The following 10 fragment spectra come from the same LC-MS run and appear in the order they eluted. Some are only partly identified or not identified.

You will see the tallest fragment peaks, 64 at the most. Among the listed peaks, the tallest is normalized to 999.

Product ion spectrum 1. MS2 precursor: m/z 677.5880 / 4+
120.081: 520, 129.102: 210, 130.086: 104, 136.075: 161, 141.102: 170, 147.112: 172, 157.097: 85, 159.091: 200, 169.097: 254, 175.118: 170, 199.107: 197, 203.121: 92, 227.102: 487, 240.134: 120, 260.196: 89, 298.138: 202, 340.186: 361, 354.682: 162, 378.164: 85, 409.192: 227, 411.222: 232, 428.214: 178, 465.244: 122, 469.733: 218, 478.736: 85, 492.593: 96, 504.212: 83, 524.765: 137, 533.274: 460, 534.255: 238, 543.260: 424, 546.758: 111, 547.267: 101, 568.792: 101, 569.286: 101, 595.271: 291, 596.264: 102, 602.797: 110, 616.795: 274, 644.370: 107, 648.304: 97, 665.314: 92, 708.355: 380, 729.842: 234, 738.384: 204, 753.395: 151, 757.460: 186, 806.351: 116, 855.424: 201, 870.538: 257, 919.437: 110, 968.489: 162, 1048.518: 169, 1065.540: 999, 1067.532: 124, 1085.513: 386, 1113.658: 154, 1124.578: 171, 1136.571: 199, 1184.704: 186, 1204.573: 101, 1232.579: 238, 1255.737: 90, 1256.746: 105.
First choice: DRHWLFTEFPELAPSQNQNHLK (confidence 99%)
Peak annotations: 120.081 -> F immonium | 129.102 -> y1-H2O | 130.086 -> y1-NH3 | 141.102 -> int AP-CO | 147.112 -> y1 | 159.091 -> W immonium | 169.097 -> int AP | 199.107 -> int PE-CO | 227.102 -> int PE | 260.196 -> y2 | 298.138 -> b4++ | 340.186 -> int PEL | 354.682 -> b5++ | 378.164 -> int FTE | 409.192 -> b3 | 411.222 -> int PELA | 428.214 -> b6++ | 469.733 -> b7-H2O++ | 478.736 -> b7++ | 492.593 -> y13+++ | 524.765 -> y9-NH3++ | 533.274 -> y9++ | 534.255 -> b8-H2O++ | 543.260 -> b8++ | 568.792 -> y10++ | 595.271 -> b4 | 616.795 -> b9++ | 665.314 -> b10++ | 708.355 -> b5 | 729.842 -> b11++ | 738.384 -> y13++ | 753.395 -> y6 | 855.424 -> b6 | 968.489 -> y8 | 1048.518 -> y9-NH3 | 1065.540 -> y9 | 1085.513 -> b8 | 1136.571 -> y10 | 1232.579 -> b9

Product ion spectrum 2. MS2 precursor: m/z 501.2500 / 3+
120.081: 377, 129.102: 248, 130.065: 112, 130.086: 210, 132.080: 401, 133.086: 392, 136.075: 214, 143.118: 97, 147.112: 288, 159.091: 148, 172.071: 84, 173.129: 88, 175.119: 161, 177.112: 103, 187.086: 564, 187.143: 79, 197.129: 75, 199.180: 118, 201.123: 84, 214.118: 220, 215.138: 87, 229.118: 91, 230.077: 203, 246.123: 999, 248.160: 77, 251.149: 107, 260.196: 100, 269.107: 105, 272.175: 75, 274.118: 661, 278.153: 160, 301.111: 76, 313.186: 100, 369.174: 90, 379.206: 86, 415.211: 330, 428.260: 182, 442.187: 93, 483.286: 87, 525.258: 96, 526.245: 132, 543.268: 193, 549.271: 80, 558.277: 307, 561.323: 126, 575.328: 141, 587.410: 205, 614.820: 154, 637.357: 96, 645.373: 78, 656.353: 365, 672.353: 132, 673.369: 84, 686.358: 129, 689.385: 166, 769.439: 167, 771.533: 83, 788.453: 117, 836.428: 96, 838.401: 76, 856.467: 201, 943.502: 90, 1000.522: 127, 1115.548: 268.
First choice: SWLN(deam)GSSLLQHMK (confidence 99%)
Peak annotations: 129.102 -> y1-H2O | 130.086 -> y1-NH3 | 147.112 -> y1 | 159.091 -> W immonium | 173.129 -> int SL-CO | 201.123 -> int SL | 229.118 -> int LN(deam) | 246.123 -> a2 | 269.107 -> int HM | 274.118 -> b2 | 278.153 -> y2 | 379.206 -> int LQH | 415.211 -> y3 | 525.258 -> y4-H2O | 526.245 -> y4-NH3 | 543.268 -> y4 | 549.271 -> y10-H2O++ | 558.277 -> y10++ | 614.820 -> y11++ | 656.353 -> y5 | 769.439 -> y6 | 856.467 -> y7 | 943.502 -> y8 | 1000.522 -> y9 | 1115.548 -> y10

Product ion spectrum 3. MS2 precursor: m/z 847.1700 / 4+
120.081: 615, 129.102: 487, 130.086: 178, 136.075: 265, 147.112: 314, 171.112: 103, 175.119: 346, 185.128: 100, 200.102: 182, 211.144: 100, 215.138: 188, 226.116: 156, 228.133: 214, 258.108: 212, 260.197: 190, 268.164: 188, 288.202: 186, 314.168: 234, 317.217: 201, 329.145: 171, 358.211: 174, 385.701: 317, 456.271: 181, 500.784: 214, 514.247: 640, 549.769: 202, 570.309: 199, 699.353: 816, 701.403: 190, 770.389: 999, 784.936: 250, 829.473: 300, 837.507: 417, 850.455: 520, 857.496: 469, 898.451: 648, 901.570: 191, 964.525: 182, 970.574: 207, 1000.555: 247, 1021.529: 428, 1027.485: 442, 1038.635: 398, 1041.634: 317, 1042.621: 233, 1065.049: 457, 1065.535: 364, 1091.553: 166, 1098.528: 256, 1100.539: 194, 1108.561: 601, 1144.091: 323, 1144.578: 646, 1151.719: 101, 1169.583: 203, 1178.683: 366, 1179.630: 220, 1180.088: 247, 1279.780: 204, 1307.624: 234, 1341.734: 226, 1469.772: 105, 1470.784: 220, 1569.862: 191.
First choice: RWINEAQEAASSDN(deam)IMVQYHALGVLYHLR (confidence 70%); RWINEAQEAASSDNIMVQYHALGVLYHLR with an M+1 precursor (confidence 30%)
Peak annotations under the best match: 136.075 -> Y immonium | 171.112 -> int LG | 175.119 -> y1 | 185.128 -> int AL | 200.102 -> int AQ | 228.133 -> int IN | 258.108 -> int QE | 288.202 -> y2 | 329.145 -> int EAQ | 385.701 -> b6++ | 456.271 -> b3 | 514.247 -> b8++ | 549.769 -> b9++ | 570.309 -> b4 | 699.353 -> b5 | 701.403 -> y5 | 770.389 -> b6 | 784.936 -> y13++ | 850.455 -> y14++ | 857.496 -> y7 | 898.451 -> b7 | 964.525 -> y16++ | 970.574 -> y8 | 1027.485 -> b8 | 1041.634 -> y9 | 1065.535 -> y18++ | 1098.528 -> b9 | 1100.539 -> y19-NH3++ | 1144.578 -> y20++ | 1169.583 -> b10 | 1178.683 -> y10 | 1180.088 -> y21++ | 1341.734 -> y11 | 1469.772 -> y12

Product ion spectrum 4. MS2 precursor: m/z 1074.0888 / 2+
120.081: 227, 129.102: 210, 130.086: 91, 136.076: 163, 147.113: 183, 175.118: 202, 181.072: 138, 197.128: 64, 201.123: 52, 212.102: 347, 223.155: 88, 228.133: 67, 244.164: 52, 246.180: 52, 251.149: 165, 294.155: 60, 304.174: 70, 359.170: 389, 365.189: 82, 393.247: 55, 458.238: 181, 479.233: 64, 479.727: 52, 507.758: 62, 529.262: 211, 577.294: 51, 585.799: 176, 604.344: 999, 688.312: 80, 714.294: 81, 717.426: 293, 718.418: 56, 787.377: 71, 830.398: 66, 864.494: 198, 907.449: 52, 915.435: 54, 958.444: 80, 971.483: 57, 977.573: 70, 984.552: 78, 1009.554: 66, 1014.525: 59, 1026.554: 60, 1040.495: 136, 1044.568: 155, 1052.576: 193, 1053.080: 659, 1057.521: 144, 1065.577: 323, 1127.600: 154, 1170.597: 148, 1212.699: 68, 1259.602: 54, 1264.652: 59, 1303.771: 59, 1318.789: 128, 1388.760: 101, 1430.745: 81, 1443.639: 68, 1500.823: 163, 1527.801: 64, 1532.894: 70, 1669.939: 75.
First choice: (carb)-HLANHDVQVILFLPNFVK (confidence 99%)
Peak annotations: 120.081 -> F immonium | 129.102 -> y1-H2O | 130.086 -> y1-NH3 | 147.113 -> y1 | 181.072 -> b1 | 212.102 -> int PN | 228.133 -> int VQ | 246.180 -> y2 | 294.155 -> b2 | 359.170 -> int PNF | 365.189 -> b3 | 393.247 -> y3 | 458.238 -> int PNFV | 479.233 -> b4 | 529.262 -> b9++ | 577.294 -> b10-NH3++ | 585.799 -> b10++ | 604.344 -> y5 | 714.294 -> b6-NH3 | 717.426 -> y6 | 830.398 -> b7 | 864.494 -> y7 | 958.444 -> b8 | 977.573 -> y8 | 1040.495 -> b9-NH3 | 1057.521 -> b9 | 1065.577 -> precursor-NH3++ | 1170.597 -> b10 | 1430.745 -> b12

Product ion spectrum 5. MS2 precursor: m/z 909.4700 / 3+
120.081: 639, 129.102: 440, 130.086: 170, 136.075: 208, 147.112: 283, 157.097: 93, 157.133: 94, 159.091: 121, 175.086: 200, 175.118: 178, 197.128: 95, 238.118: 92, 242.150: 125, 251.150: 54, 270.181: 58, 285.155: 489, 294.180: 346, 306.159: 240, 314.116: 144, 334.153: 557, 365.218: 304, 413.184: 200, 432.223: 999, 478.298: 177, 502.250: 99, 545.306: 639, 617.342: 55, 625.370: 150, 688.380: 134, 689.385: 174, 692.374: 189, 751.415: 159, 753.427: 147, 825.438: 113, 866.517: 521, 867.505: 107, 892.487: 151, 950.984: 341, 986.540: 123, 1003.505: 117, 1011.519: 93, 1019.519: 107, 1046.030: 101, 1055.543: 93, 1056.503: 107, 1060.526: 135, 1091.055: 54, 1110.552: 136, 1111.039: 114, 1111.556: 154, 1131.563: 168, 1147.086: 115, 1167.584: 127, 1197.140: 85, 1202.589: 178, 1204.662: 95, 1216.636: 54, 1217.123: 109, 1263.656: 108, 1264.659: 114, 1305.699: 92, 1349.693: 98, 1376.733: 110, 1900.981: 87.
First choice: FWVLAAHPNLNLFAAGHDGGMIVFK with an M+1 precursor (confidence 90%)
Peak annotations: 120.081 -> F immonium | 129.102 -> y1-H2O | 130.086 -> y1-NH3 | 147.112 -> y1 | 159.091 -> W immonium | 197.128 -> y3++ | 294.180 -> y2 | 306.159 -> a2 | 334.153 -> b2 | 502.250 -> y9++ | 617.342 -> b5 | 688.380 -> b6 | 689.385 -> b6 isotope | 751.415 -> y7 | 825.438 -> b7 | 950.984 -> y18++ | 1003.505 -> y9 | 1019.519 -> y19++ | 1046.030 -> y20-H2O++ | 1060.526 -> y10 | 1110.552 -> b21++ | 1131.563 -> y11 | 1147.086 -> y22++ | 1202.589 -> y12 | 1216.636 -> b23++ | 1263.656 -> b11 | 1264.659 -> b11 isotope | 1349.693 -> y13 | 1376.733 -> b12 | 1900.981 -> y18

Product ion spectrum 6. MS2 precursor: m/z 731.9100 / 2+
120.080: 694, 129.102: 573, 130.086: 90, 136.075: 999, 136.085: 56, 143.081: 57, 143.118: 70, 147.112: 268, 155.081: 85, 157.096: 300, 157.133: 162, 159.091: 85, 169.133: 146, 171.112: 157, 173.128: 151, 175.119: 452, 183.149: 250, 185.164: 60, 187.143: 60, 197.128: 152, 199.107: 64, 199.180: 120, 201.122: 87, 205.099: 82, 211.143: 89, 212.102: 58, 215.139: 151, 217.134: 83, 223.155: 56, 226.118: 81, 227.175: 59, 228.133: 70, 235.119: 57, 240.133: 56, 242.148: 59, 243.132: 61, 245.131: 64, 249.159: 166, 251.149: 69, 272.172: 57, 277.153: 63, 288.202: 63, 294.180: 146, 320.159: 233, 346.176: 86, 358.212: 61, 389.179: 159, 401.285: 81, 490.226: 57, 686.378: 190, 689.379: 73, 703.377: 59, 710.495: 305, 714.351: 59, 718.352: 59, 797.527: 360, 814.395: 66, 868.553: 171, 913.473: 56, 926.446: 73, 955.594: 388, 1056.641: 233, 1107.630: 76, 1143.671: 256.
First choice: (carb)-LYSTSASPLVLLR (confidence 90%)
Peak annotations: 129.102 -> a1 | 136.075 -> Y immonium | 157.096 -> b1 | 175.119 -> y1 | 183.149 -> int PL-CO | 199.180 -> int LL-CO | 211.143 -> int PL | 227.175 -> int LL | 288.202 -> y2 | 320.159 -> b2 | 389.179 -> b3-H2O | 401.285 -> y3 | 490.226 -> b4-H2O | 710.495 -> y6 | 797.527 -> y7 | 868.553 -> y8 | 955.594 -> y9 | 1056.641 -> y10 | 1143.671 -> y11

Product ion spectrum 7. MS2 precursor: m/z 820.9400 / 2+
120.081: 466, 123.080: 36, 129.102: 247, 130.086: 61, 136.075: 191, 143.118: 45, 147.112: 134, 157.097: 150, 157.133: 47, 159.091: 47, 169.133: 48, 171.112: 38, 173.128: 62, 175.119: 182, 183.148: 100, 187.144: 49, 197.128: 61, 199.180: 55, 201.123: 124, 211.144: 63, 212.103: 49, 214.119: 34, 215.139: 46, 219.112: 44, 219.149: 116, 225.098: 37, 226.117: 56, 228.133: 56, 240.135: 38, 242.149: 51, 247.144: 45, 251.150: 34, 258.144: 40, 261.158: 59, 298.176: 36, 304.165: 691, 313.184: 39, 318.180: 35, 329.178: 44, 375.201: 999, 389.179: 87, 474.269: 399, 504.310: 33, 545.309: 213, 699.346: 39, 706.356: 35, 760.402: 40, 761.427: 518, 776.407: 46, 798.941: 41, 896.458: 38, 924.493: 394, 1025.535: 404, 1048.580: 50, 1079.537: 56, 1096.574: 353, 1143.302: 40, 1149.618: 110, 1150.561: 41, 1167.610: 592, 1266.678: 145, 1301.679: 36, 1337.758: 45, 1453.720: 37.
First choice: (carb)-IFAVAATYPYQVVR (confidence 99%)
Peak annotations: 120.081 -> F immonium | 129.102 -> a1 | 136.075 -> Y immonium | 143.118 -> int AV-CO | 157.097 -> b1 | 171.112 -> int AV | 175.119 -> y1 | 219.112 -> int FA | 228.133 -> int QV | 242.149 -> int AVA | 304.165 -> b2 | 313.184 -> int AVAA | 318.180 -> int FAV | 375.201 -> b3 | 389.179 -> int PYQ | 474.269 -> b4 | 545.309 -> b5 | 761.427 -> y6 | 924.493 -> y7 | 1025.535 -> y8 | 1096.574 -> y9 | 1167.610 -> y10 | 1266.678 -> y11

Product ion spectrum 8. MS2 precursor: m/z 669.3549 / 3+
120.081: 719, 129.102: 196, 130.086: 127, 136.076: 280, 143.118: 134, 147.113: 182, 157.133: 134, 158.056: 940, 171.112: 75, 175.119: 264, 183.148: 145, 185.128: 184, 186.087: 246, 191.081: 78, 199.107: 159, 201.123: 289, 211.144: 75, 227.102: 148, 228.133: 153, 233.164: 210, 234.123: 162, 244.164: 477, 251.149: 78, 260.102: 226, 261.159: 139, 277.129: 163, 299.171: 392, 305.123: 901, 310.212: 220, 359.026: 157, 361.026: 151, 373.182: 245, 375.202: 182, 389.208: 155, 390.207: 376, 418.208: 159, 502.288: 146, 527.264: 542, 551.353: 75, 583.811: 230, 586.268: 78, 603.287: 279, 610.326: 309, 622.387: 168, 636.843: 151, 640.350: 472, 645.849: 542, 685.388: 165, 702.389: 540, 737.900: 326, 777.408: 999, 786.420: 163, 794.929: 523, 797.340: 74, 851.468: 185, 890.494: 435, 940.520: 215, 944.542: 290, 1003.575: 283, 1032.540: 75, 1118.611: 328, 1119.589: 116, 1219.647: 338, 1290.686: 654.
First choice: (carb)-NFLNAIATDIIHLHSQR (confidence 99%)
Peak annotations: 120.081 -> F immonium | 157.133 -> int AI-CO | 158.056 -> b1 | 175.119 -> y1 | 185.128 -> int AI | 186.087 -> int NA | 228.133 -> int LN | 233.164 -> int FL-CO | 251.149 -> int IH | 261.159 -> int FL | 277.129 -> a2 | 299.171 -> int LNA | 305.123 -> b2 | 373.182 -> y3-NH3 | 375.202 -> int FLN | 389.208 -> y6++ | 390.207 -> y3 | 418.208 -> b3 | 502.288 -> y8++ | 527.264 -> y4 | 603.287 -> b5 | 610.326 -> y10++ | 636.843 -> y11-H2O++ | 640.350 -> y5 | 645.849 -> y11++ | 702.389 -> y12++ | 737.900 -> y13++ | 777.408 -> y6 | 786.420 -> y14-NH3++ | 794.929 -> y14++ | 851.468 -> y15++ | 890.494 -> y7 | 1003.575 -> y8 | 1118.611 -> y9 | 1219.647 -> y10 | 1290.686 -> y11

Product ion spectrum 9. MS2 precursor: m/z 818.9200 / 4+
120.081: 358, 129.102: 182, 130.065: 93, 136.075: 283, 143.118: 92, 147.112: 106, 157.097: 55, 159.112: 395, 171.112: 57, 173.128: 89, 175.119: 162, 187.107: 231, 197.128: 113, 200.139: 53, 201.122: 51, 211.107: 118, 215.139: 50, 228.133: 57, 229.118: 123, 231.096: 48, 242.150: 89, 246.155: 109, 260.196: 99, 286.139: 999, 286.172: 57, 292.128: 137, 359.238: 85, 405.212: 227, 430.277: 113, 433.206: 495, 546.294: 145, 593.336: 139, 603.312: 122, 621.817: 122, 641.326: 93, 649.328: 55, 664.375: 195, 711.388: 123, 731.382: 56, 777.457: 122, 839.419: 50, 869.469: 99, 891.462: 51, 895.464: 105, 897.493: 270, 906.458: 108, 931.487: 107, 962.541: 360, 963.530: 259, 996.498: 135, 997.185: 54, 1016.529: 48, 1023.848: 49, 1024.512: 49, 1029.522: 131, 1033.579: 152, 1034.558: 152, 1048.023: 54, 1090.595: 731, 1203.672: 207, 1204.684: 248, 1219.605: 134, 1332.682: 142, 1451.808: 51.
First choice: SVVFRPPNPWTMAIMNVLAELHQEHDLK (confidence 90%)
Peak annotations: 120.081 -> F immonium | 129.102 -> y1-H2O | 147.112 -> y1 | 159.112 -> a2 | 187.107 -> b2 | 260.196 -> y2 | 286.172 -> b3 | 641.326 -> y5 | 895.464 -> y15++ | 897.493 -> b8 | 996.498 -> y17++ | 1029.522 -> y26+++ | 1219.605 -> y10 | 1332.682 -> y11

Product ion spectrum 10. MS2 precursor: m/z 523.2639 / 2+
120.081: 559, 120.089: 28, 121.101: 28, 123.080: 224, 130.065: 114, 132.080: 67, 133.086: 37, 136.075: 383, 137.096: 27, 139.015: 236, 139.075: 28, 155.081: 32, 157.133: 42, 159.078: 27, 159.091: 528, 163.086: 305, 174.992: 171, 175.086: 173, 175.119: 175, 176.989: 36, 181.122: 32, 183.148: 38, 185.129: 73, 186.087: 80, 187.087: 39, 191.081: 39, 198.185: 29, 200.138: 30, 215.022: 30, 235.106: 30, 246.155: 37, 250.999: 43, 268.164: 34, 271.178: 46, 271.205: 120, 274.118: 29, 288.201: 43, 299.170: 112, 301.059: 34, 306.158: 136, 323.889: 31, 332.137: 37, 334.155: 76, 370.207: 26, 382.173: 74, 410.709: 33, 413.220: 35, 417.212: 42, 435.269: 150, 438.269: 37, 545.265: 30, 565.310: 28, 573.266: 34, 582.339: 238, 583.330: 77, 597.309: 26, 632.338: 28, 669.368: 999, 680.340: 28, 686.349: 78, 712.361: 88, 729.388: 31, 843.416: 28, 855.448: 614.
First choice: (carb)-FWSFFLR (confidence 99%)
Peak annotations: 120.081 -> F immonium | 159.091 -> W immonium | 163.086 -> a1 | 175.119 -> y1 | 191.081 -> b1 | 235.106 -> int SF | 271.178 -> y2-NH3 | 274.118 -> int WS | 288.201 -> y2 | 382.173 -> int SFF | 435.269 -> y3 | 565.310 -> y4-NH3 | 582.339 -> y4 | 669.368 -> y5 | 855.448 -> y6

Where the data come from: The sample material stems from Homo sapiens. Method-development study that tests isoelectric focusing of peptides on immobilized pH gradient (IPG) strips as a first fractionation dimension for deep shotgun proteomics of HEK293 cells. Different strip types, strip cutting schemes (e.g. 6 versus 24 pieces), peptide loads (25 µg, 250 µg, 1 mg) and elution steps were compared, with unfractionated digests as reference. Experimental condition: run type: fraction series; strain: HEK293; material: cells; dose: 1 mg peptide; fraction: 04. Digestion of the proteins employed trypsin. The spectra were recorded with HCD fragmentation.